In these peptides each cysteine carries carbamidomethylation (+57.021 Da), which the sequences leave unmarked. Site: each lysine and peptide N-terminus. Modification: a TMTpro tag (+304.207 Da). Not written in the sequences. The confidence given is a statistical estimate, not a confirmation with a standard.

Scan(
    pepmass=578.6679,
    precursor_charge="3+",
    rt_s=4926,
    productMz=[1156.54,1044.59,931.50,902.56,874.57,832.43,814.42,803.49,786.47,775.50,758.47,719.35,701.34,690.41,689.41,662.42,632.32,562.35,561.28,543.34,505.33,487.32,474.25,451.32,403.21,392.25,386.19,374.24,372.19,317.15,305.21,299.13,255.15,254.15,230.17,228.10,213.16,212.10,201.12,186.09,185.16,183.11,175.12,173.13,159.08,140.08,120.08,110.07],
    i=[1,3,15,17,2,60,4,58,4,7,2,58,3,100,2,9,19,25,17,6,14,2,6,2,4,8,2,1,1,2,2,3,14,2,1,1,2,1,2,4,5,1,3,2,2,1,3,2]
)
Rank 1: SLGQLVISASAMPR
Certainty: 99%
Modifications: only the fixed ones
Formula: C69[13C]7H133N19[15N]2O22S
Calculated monoisotopic mass: 1732.9830 Da
Error: -0.7 ppm
Bonds covered: 12 of 13
Protein: Phosphatidylinositol 4,5-bisphosphate 5-phosphatase A (Inpp5j, Q9JMC1)
Position in protein: 137-150
Species: Rattus norvegicus
Neutral mass: 1732.982 Da
Residues whose order the peaks leave open: M12-P13
Fragment matches: 159.08 int SA, 173.13 int IS-CO, 175.12 y1, 183.11 int IS-H2O, 185.16 int LV-CO, 186.09 int GQ, 201.12 int IS, 213.16 int LV, 255.15 y2-NH3, 305.21 intact tag, 317.15 int SASA, 386.19 y3-NH3, 392.25 b1, 403.21 y3, 474.25 y4, 487.32 b2-H2O, 505.33 b2, 561.28 y5, 562.35 b3, 632.32 y6, 662.42 a4, 690.41 b4, 701.34 y7-H2O, 719.35 y7, 775.50 a5, 786.47 b5-NH3, 803.49 b5, 814.42 y8-H2O, 832.43 y8, 874.57 a6, 902.56 b6, 931.50 y9, 1044.59 y10

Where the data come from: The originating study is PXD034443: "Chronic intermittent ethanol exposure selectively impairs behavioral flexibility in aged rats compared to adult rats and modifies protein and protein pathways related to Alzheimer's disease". The sample is from Rattus norvegicus. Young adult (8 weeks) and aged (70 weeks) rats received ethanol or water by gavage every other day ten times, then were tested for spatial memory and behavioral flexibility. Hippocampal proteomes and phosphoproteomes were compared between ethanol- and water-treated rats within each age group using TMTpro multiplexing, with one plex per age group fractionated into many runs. Sample conditions: material: hippocampus; time: young adult (8 weeks old at start); tmt mix: ethanol gavage and water gavage rats; fraction: 19. Proteolytic enzyme: trypsin. Mass spectrometer: Q Exactive HF.